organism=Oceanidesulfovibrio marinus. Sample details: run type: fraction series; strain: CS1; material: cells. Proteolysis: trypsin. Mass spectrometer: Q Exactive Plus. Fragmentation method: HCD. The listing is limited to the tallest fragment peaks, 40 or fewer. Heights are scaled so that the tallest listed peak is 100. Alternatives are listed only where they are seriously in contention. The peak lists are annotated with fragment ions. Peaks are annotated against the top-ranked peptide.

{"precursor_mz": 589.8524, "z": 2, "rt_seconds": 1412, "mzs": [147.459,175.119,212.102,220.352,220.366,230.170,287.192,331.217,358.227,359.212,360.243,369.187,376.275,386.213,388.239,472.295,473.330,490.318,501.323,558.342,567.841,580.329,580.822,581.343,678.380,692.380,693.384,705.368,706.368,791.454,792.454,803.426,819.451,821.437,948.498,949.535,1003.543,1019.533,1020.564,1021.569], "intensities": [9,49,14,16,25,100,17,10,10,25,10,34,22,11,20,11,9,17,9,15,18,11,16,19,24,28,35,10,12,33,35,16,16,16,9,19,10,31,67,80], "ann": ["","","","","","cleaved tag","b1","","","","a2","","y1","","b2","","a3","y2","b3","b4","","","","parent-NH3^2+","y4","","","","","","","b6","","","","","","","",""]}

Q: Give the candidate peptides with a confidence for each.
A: (+229.16)-GTLGMNK(+229.16) (confidence 99%)